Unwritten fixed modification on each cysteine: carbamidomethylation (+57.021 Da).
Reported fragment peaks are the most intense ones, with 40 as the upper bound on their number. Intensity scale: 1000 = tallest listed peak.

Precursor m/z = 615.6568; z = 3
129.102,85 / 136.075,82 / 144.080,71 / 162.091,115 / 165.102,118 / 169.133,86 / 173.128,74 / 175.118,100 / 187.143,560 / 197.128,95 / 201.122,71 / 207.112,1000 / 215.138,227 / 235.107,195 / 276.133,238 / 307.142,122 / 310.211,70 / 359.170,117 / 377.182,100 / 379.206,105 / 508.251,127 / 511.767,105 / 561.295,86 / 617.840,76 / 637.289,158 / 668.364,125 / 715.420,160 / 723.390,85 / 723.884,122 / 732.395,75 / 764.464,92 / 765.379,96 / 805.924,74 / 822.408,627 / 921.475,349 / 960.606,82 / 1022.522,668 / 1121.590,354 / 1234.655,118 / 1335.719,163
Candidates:
1) SFFQTLVTVGKEEGFR: near certain
Molecular formula: C85H129N21O25 | Precursor error: +0.9 ppm | Share of listed intensity explained: 84% | Backbone bonds with an ion: 13 of 15 | Taxon: Mytilus edulis | Neutral mass: 1843.949 Da | Residues whose order the peaks leave open: S1-F2, G14-F15
Annotation: 173.128 int(VT-CO) | 175.118 y1 | 187.143 int(TL-CO) | 197.128 int(TL-H2O) | 201.122 int(VT) | 207.112 a2 | 215.138 int(TL) | 235.107 b2 | 276.133 int(FQ) | 359.170 int(FQT-H2O) | 377.182 int(FQT) | 379.206 y3 | 508.251 y4 | 511.767 y9²⁺ | 561.295 y10²⁺ | 617.840 y11²⁺ | 637.289 y5 | 668.364 y12²⁺ | 723.390 y13-H2O²⁺ | 723.884 y13-NH3²⁺ | 732.395 y13²⁺ | 765.379 y6 | 805.924 y14²⁺ | 822.408 y7 | 921.475 y8 | 1022.522 y9 | 1121.590 y10 | 1335.719 y12

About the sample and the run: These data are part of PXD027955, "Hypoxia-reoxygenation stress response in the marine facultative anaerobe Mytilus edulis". Species sampled: Mytilus edulis. enzyme=trypsin. MS instrument: Q Exactive.